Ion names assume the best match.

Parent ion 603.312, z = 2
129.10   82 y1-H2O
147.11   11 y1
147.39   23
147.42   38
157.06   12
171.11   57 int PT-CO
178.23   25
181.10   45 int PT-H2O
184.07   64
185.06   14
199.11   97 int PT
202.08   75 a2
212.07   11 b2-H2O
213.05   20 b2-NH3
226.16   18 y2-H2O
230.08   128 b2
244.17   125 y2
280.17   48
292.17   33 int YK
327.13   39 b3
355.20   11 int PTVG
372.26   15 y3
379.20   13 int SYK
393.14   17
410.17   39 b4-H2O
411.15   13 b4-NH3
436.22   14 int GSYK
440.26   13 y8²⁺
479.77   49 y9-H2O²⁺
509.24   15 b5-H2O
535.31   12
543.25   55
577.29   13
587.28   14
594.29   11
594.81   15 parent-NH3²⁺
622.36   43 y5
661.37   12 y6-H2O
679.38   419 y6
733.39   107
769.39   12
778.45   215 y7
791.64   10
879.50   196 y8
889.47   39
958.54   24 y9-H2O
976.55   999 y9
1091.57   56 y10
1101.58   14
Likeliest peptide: NDPTVGSYKPK
Assignment confidence: near certain
Matched intensity: 85%
Cleavages seen: 9 of 10
Source protein: Thyroid transcription factor 1-associated protein 26 homolog (LOC113494296, A0A7E5VJK2)
Protein positions: 90-100
Organism: Trichoplusia ni
Order not fixed by the main ion series: S7-Y8

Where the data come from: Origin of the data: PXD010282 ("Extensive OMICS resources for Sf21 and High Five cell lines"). The study's record names Spodoptera frugiperda and Trichoplusia ni. Conditions of this sample: strain: High Five; material: cells; extract: tryptic peptides, high pH reversed-phase prefractionated; method: MaxQuant Andromeda peak list, HCD FTMS. The protease here was trypsin. Processing: isotope clusters collapsed and converted to charge 1; other peaks left as measured.